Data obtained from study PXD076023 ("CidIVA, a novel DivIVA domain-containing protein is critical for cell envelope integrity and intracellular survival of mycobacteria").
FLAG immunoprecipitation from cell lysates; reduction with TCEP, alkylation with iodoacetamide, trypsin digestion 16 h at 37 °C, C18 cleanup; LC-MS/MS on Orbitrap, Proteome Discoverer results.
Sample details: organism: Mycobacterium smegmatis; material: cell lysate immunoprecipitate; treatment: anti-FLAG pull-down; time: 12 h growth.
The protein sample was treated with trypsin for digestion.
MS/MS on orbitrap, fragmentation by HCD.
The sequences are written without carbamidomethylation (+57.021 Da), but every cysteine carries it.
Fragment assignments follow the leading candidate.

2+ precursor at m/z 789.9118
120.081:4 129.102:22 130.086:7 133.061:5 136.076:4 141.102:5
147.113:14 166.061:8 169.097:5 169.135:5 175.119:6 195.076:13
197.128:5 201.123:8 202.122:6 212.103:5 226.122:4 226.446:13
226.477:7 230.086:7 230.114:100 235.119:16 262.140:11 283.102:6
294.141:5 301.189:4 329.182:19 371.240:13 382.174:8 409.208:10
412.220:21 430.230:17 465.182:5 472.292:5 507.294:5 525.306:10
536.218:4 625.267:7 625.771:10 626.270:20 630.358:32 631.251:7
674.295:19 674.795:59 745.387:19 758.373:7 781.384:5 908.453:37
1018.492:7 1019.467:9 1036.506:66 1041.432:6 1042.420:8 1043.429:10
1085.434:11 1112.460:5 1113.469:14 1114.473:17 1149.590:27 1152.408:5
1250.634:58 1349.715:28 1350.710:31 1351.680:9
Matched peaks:
175.119 y1 +R
371.240 y3 +PV
472.292 y4 +T
630.358 y6 +GT
745.387 y7 +D
908.453 y8 +Y
1036.506 y9 +Q
1149.590 y10 +I
1250.634 y11 +T
1349.715 y12 +V
230.114 b2 +TQ
329.182 b3 +V
430.230 b4 +T
1018.492 y9-H2O
212.103 b2-H2O
412.220 b4-H2O
525.306 b5-H2O
301.189 a3
169.135 int. PV-CO
197.128 int. PV
201.123 int. VT
136.076 imm. Y
1350.710 y12 iso1
Leading candidate: TQVTIQYDGTTPVR
Est. probability: 0.99
PTMs: none | Molecular formula: C68H111N19O24 | Calculated monoisotopic mass: 1577.8049 Da | Cleavages seen: 10 of 13